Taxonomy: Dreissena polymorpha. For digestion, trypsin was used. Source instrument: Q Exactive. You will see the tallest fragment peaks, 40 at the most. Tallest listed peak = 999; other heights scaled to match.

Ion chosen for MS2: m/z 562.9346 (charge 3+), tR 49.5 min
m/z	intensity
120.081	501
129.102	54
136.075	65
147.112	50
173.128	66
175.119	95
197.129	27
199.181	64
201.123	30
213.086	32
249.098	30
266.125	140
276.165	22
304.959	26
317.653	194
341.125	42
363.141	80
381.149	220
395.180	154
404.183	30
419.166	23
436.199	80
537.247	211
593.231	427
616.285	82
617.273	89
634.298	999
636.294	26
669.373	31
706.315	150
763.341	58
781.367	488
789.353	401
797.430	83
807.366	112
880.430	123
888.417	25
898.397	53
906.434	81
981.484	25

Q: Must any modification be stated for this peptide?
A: Yep: carbamidomethylation on C12.

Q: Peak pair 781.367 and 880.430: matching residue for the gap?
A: It works out to 99.063, which fits valine (V) (residue mass 99.068).

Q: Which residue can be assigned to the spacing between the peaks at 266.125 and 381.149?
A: The step is 115.024; aspartate (D) has residue mass 115.027 and matches it.

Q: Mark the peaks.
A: 120.081 F immonium | 173.128 TV-CO internal | 175.119 y1 | 201.123 TV internal | 213.086 DP internal | 249.098 b2-NH3 | 266.125 b2 | 276.165 y2 | 317.653 y5++ | 363.141 b3-H2O | 381.149 b3 | 395.180 b7-H2O++ | 404.183 b7++ | 419.166 y3-NH3 | 436.199 y3 | 537.247 y4 | 593.231 b5 | 616.285 y5-H2O | 617.273 y5-NH3 | 634.298 y5 | 706.315 b6 | 781.367 y6 | 789.353 b7-H2O | 807.366 b7 | 880.430 y7 | 888.417 b8-H2O | 906.434 b8 | 981.484 y8

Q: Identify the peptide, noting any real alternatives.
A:
1) HQDPDITVFPTC[Carbamidomethyl]TR | 0.99

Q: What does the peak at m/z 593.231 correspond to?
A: The identity of the m/z 593.231 peak is b5: the first 5 residues (HQDPD), charge 1+.

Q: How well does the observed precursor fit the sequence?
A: With a calculated m/z of 562.9350, the error comes to -0.7 ppm.

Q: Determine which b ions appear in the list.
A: b2, b3, b5, b6, b7 and b8.